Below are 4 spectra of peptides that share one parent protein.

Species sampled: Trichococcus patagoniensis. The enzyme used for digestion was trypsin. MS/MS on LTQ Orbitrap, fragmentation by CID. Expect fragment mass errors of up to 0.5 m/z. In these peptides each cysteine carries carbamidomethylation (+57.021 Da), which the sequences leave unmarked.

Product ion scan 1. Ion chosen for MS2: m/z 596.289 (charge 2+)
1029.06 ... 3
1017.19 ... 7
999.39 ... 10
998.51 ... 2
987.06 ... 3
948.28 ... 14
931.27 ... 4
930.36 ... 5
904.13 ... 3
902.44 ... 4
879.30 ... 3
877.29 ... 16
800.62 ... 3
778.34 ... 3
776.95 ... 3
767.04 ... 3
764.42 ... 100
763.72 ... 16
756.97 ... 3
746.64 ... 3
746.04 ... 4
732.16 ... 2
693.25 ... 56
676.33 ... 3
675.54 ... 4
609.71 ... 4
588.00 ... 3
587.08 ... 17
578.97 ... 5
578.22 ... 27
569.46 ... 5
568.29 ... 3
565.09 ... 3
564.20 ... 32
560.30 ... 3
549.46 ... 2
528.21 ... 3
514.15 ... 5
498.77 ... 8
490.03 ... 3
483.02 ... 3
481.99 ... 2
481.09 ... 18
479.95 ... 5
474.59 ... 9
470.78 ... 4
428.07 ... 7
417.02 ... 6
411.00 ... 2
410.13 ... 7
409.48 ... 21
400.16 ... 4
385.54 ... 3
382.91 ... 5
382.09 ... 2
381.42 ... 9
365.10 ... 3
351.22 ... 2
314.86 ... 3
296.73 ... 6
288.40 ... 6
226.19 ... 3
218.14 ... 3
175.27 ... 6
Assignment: ENALAEM(+15.99)EIR
Match confidence: firm, 99%
Other candidates: none in contention
Assignments: {"b3": 314.86, "b4-H2O": 410.13, "y3": 417.02, "b4": 428.07, "y8++": 474.59, "b5-H2O": 481.09, "y4": 564.20, "y4 M+1": 565.09, "prec-H2O++": 587.08, "y5": 693.25, "y6": 764.42, "y7": 877.29, "b8": 904.13, "y8-H2O": 930.36, "y8": 948.28, "b9-H2O": 999.39, "b9": 1017.19}

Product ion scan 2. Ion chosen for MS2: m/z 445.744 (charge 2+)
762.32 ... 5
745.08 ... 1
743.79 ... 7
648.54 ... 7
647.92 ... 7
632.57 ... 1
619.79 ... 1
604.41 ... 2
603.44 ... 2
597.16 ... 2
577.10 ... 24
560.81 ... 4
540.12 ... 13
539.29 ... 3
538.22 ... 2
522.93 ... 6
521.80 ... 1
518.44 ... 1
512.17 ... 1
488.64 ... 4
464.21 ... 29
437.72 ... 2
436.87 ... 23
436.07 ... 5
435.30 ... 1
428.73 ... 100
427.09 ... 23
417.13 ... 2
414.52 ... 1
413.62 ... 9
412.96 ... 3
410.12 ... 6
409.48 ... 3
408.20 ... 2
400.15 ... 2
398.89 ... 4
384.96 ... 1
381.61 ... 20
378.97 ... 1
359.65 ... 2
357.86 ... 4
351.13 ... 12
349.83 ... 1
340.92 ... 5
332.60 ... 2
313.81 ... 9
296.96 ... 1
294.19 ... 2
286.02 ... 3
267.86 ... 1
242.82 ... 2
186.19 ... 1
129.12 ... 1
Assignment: GANAIIGM(+15.99)K
Match confidence: firm, 99%
Other candidates: none in contention
Assignments: {"a4": 286.02, "b4": 313.81, "y3": 351.13, "y7++": 381.61, "b5-NH3": 410.12, "b5": 427.09, "prec-H2O++": 436.87, "y4": 464.21, "b6": 540.12, "y5": 577.10, "b7": 597.16, "y7": 762.32}

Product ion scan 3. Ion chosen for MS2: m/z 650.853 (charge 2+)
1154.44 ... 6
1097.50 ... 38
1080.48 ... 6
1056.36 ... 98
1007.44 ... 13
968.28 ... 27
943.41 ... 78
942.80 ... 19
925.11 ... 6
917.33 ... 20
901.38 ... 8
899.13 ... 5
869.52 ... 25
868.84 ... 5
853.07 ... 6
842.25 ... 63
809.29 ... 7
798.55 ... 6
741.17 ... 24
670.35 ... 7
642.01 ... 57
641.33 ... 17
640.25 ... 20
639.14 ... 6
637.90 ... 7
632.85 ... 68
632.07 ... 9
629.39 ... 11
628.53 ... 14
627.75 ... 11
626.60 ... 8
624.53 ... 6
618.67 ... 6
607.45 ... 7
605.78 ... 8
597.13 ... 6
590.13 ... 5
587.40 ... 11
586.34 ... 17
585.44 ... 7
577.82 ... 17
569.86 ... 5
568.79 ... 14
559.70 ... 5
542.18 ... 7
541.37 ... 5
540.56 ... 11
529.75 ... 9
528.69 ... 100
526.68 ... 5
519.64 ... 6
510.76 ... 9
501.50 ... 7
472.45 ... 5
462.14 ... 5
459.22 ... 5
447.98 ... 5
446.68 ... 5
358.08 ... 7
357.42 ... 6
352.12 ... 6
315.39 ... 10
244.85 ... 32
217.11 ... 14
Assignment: MIITTTAHVEGK
Match confidence: firm, 99%
Other candidates: none in contention
Assignments: {"a2": 217.11, "b2": 244.85, "b3": 358.08, "b4": 459.22, "y10++": 528.69, "b5-H2O": 542.18, "b11++": 577.82, "y6": 640.25, "prec-H2O++": 642.01, "y7": 741.17, "y8": 842.25, "b8": 869.52, "y9": 943.41, "b9": 968.28, "y10": 1056.36, "b10": 1097.50, "b11": 1154.44}

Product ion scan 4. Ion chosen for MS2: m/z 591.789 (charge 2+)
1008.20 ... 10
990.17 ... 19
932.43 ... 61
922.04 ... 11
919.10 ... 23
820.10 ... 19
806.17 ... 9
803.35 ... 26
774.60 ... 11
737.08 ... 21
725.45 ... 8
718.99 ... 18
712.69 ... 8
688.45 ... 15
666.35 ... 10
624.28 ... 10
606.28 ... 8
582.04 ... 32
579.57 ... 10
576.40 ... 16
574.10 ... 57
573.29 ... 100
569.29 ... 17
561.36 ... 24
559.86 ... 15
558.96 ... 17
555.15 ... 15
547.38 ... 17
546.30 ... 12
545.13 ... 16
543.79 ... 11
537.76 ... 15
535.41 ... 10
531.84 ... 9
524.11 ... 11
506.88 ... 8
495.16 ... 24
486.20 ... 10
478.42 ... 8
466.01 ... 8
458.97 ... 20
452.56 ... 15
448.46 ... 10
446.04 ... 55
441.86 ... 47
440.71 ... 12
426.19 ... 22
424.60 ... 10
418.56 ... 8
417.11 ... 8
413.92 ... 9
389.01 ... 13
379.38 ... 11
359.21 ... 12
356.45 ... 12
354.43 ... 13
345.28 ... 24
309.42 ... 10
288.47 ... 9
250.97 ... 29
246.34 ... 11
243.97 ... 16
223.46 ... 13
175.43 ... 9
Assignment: SYEDELTVAR
Match confidence: firm, 99%
Other candidates: none in contention
Assignments: {"b2": 250.97, "y3": 345.28, "y4": 446.04, "b4": 495.16, "b5": 624.28, "y6": 688.45, "b6": 737.08, "y7": 803.35, "y8": 932.43, "b9": 1008.20}

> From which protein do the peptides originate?
UPF0145 protein C8U37_1214 (C8U37_1214, A0A2T5ICS8).

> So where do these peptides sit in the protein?
MIITTTAHVEGK (1-12), SYEDELTVAR (49-58), ENALAEMEIR (59-68), GANAIIGMK (73-81).

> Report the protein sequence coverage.
41 of 113 residues (36%).